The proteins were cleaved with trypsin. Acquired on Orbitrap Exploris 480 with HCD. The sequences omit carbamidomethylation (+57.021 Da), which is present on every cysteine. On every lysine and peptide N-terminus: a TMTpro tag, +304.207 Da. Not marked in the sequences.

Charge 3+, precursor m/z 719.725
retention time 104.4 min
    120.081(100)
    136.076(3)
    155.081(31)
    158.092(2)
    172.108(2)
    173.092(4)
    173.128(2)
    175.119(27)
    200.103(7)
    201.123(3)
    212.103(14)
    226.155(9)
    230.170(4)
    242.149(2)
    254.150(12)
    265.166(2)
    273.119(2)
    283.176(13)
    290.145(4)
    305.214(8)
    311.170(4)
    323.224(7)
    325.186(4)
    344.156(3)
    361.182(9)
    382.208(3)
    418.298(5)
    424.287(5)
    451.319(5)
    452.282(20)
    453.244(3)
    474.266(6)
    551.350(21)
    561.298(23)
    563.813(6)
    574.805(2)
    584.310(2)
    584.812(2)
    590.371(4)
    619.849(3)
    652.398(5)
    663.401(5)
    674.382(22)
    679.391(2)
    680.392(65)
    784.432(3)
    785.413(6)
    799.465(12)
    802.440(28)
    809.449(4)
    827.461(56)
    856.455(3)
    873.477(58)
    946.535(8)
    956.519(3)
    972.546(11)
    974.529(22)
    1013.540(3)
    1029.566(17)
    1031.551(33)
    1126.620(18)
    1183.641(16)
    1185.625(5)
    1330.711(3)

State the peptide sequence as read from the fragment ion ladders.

The precursor, m/z 719.725 with charge state 3+, has neutral mass 2156.153 Da.

From a start of water plus a proton (19.018), the y ions read from the C-terminal end:
y1 175.119: +156.101 = R
y2 290.145: +115.026 = D
y3 361.182: +71.037 = A
y4 474.266: +113.084 = L/I
y5 561.298: +87.032 = S
y6 674.382: +113.084 = L/I
y7 802.440: +128.058 = Q
y8 873.477: +71.037 = A
y9 972.546: +99.069 = V
y10 1029.566: +57.020 = G
y11 1126.620: +97.054 = P
y12 1183.641: +57.021 = G
y13 1330.711: +147.070 = F
Going from the last y ion to the whole peptide (MH+): 826.45 = an unresolved gap

For the b series, read from the N-terminus and start from a proton (1.007):
b1 452.282: +451.275 = F with the terminal +304.21
b2 551.350: +99.068 = V
b3 680.392: +129.042 = E
b4 827.461: +147.069 = F
b5 974.529: +147.068 = F
b6 1031.551: +57.022 = G
b8 1185.625: +154.074 = possibly G + P

FVEFFGPGVAQLSIADR is the matched peptide, and its calculated mass is 2156.159 Da. The mass differences alone cannot distinguish L from I.

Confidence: secure
Ion assignments: 120.081: imm F, 155.081: int. GP, 158.092: y1-NH3, 172.108: int. AQ-CO, 173.128: int. LS-CO, 175.119: y1, 200.103: int. AQ, 201.123: int. LS, 212.103: int. GPG, 242.149: int. QL, 254.150: int. PGV, 273.119: y2-NH3, 290.145: y2, 305.214: intact tag, 311.170: int. GPGV, 325.186: int. PGVA, 344.156: y3-NH3, 361.182: y3, 424.287: a1, 452.282: b1, 453.244: int. PGVAQ, 474.266: y4, 551.350: b2, 561.298: y5, 563.813: y11^2, 652.398: a3, 674.382: y6, 680.392: b3, 784.432: y7-H2O, 785.413: y7-NH3, 799.465: a4, 802.440: y7, 809.449: b4-H2O, 827.461: b4, 856.455: y8-NH3, 873.477: y8, 946.535: a5, 956.519: b5-H2O, 972.546: y9, 974.529: b5, 1013.540: b6-H2O, 1029.566: y10, 1031.551: b6, 1126.620: y11, 1183.641: y12, 1185.625: b8, 1330.711: y13